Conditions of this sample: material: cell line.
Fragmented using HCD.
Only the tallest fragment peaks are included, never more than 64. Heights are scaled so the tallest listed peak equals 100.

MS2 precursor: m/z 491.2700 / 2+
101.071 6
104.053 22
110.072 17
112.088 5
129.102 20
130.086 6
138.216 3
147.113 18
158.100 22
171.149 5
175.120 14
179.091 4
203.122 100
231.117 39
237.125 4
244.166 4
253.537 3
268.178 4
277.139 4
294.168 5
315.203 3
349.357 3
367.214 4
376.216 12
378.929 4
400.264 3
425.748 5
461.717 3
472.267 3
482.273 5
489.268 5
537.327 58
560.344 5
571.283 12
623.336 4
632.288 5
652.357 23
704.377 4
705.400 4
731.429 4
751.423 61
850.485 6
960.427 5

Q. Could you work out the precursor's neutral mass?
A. 980.525 Da, obtained as 2 × (m/z − 1.00728).

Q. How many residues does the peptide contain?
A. 8 residues.

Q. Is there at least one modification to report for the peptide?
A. No reportable modification.

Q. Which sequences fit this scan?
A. MVVDHRPK (confident)

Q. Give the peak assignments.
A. 104.053 imm. M, 110.072 imm. H, 112.088 imm. R-NH3, 129.102 y1-H2O, 130.086 y1-NH3, 147.113 y1, 203.122 a2, 231.117 b2, 244.166 y2, 294.168 int(HR), 367.214 y6-H2O^2, 376.216 y6^2, 400.264 y3, 425.748 y7^2, 537.327 y4, 652.357 y5, 751.423 y6, 850.485 y7

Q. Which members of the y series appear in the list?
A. y1, y2, y3, y4, y5, y6 and y7.

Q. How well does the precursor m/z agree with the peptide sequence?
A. The expected m/z is 491.2686, making the error +2.9 ppm.